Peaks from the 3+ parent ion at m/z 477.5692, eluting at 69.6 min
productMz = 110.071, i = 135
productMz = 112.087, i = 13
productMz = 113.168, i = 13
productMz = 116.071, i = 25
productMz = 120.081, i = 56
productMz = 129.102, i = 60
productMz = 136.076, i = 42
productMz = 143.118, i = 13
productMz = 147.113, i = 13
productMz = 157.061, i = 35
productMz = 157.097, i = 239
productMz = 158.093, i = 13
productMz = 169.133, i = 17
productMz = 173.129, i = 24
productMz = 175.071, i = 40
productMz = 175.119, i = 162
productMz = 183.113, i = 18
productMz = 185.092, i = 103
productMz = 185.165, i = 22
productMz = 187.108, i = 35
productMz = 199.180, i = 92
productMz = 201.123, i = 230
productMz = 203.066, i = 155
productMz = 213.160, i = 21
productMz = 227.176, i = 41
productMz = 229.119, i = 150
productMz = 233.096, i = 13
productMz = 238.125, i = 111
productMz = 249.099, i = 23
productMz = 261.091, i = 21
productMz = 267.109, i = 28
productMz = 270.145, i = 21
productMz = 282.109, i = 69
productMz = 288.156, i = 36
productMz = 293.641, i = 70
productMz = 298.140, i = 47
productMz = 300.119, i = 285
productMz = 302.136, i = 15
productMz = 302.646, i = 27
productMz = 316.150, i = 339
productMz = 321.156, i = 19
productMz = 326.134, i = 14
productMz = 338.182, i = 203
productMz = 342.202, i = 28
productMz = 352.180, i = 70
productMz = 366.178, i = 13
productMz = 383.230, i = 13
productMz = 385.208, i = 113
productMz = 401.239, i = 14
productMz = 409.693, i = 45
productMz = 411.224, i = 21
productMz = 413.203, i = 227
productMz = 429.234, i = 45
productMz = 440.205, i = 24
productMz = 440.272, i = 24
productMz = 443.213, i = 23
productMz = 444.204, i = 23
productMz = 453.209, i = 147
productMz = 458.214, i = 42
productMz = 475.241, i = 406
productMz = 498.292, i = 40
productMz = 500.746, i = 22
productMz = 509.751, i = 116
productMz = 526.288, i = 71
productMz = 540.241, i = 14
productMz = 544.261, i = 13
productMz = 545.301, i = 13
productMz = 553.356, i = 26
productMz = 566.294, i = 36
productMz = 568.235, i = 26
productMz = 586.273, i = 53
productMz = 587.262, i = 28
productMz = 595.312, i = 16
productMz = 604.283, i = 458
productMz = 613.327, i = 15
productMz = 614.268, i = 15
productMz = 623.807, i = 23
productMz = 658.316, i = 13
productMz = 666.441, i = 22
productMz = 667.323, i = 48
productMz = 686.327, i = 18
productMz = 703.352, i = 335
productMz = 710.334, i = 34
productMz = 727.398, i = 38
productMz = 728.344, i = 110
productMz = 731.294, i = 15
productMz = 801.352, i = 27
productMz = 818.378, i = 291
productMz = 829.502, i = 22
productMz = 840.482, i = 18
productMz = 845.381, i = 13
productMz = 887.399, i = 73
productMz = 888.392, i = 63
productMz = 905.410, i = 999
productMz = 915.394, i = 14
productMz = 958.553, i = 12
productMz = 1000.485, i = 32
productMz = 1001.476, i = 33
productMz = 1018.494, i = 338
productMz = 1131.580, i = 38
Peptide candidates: {"PSDLLSDVEHYR": "firm"}
PTMs: none
Molecular formula: C62H95N17O22
Theoretical neutral mass: 1429.6838 Da
Precursor error: +1.4 ppm
Cleavages seen: 11 of 11
Peptide ends: one end was not made by the enzyme
Order not fixed by the main ion series: none
Fragment ions: y7 = 905.410, y4 = 604.283, y3 = 475.241, internal SDL = 316.150, y8 = 1018.494, y5 = 703.352, y6 = 818.378, b3 = 300.119, a2 = 157.097, internal LS = 201.123, b4 = 413.203, y2 = 338.182, y1 = 175.119, internal SD = 203.066, internal DL = 229.119, y7++ = 453.209, immonium H = 110.071, y8++ = 509.751, a4 = 385.208, y3++ = 238.125, b7 = 728.344, b2 = 185.092, internal LL-CO = 199.180, y7-H2O = 887.399, b5 = 526.288, y5++ = 352.180, y4-H2O++ = 293.641, b3-H2O = 282.109, y7-NH3 = 888.392, y4-H2O = 586.273, y11++ = 667.323, internal SDL-H2O = 298.140, y6++ = 409.693, internal SDLL = 429.234, y3-NH3 = 458.214, immonium Y = 136.076, internal LL = 227.176, a5 = 498.292, internal SD-CO = 175.071, y9 = 1131.580, y9++ = 566.294, b7-H2O = 710.334, y8-NH3 = 1001.476, y8-H2O = 1000.485, y4-NH3 = 587.262, internal DLL = 342.202, internal EH = 267.109, y6-NH3 = 801.352, y4++ = 302.646, internal LS-CO = 173.129, y7-H2O++ = 444.204, internal EH-H2O = 249.099, y10++ = 623.807, y8-H2O++ = 500.746, y2-NH3 = 321.156, y5-NH3 = 686.327, internal LS-H2O = 183.113, b6-H2O = 595.312, internal SDV = 302.136, internal VEH = 366.178, y1-NH3 = 158.093, y11-H2O++ = 658.316, immonium R-NH3 = 112.087

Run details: The digestion used trypsin. Precursors were fragmented using HCD; instrument: Orbitrap Exploris 480.